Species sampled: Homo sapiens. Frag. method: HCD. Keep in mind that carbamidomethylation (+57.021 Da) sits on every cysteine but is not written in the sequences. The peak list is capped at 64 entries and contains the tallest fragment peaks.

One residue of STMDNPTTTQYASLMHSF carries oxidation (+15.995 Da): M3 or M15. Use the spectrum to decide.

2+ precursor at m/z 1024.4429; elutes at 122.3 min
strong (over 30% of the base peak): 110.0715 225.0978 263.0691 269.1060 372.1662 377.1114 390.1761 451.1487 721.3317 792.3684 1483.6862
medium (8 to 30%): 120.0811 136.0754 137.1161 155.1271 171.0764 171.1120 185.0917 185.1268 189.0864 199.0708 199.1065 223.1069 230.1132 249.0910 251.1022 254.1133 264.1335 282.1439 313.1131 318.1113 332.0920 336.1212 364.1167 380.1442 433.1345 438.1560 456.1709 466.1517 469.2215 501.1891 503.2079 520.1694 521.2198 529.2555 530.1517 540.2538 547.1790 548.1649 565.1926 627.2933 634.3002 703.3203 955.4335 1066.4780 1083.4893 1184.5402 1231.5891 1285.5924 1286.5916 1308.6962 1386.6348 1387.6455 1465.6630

Modification site M3, peptide STM(ox)DNPTTTQYASLMHSF. Placement on M3 fits b4 at 451.1487, y6 at 721.3317 and y13 at 1483.6862; placement on M15 does not.

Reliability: 99%
Fragment ions:
  390.1761 y3 +HSF
  521.2198 y4 +M
  634.3002 y5 +L
  721.3317 y6 +S
  792.3684 y7 +A
  955.4335 y8 +Y
  1083.4893 y9 +Q
  1184.5402 y10 +T
  1285.5924 y11 +T
  1386.6348 y12 +T
  1483.6862 y13 +P
  189.0864 b2 +ST
  336.1212 b3 +M(ox)
  451.1487 b4 +D
  565.1926 b5 +N
  372.1662 y3-H2O
  503.2079 y4-H2O
  703.3203 y6-H2O
  1465.6630 y13-H2O
  171.0764 b2-H2O
  318.1113 b3-H2O
  433.1345 b4-H2O
  547.1790 b5-H2O
  548.1649 b5-NH3
  171.1120 int. PT-CO
  199.1065 int. PT
  225.0978 int. HS
  230.1132 int. TQ
  249.0910 int. TM(ox)
  263.0691 int. M(ox)D
  269.1060 int. MH
  364.1167 int. TM(ox)D
  377.1114 int. M(ox)DN
  469.2215 int. SLMH
  110.0715 immonium H
  120.0811 immonium F
  136.0754 immonium Y
  1286.5916 y11 iso1
  1387.6455 y12 iso1